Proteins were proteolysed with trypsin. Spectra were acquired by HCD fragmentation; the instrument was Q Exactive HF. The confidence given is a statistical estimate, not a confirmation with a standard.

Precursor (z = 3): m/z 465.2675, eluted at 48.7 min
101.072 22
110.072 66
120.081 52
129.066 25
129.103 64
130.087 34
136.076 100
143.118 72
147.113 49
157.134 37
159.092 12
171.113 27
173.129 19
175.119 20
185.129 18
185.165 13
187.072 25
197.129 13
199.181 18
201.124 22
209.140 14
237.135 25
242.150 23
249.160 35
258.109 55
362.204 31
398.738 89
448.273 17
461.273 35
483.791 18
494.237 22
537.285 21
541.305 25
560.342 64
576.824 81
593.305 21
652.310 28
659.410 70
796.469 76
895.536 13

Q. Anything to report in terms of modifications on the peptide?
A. Nope.

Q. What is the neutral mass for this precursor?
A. Taking the proton mass 1.00728 off the m/z and then multiplying by 3 gives 1392.781 Da.

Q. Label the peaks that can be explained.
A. a2 at 101.072 | imm. H at 110.072 | b2 at 129.066 | y1-H2O at 129.103 | y1-NH3 at 130.087 | int GI-CO at 143.118 | y1 at 147.113 | int IA-CO at 157.134 | int GI at 171.113 | int IA at 185.129 | int AD at 187.072 | int VH-CO at 209.140 | int VH at 237.135 | b3 at 242.150 | int ADA at 258.109 | y4 at 362.204 | y8++ at 398.738 | y9++ at 448.273 | y5 at 461.273 | y10++ at 483.791 | y11++ at 541.305 | y6 at 560.342 | y12++ at 576.824 | y7 at 659.410 | y8 at 796.469 | y9 at 895.536

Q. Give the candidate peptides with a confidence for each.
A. {"AGIADAVHVVVGGTK": "99%"}

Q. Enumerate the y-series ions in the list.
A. y1, y4, y5, y6, y7, y8, y9, y10, y11 and y12.

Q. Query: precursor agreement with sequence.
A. By calculation the m/z is 465.2648, which means an error of +5.8 ppm.

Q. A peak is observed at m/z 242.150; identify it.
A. Ion: b3. m/z: 242.150. Corresponds to the first 3 residues (AGI), charge 1+.

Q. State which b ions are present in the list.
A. b2 and b3.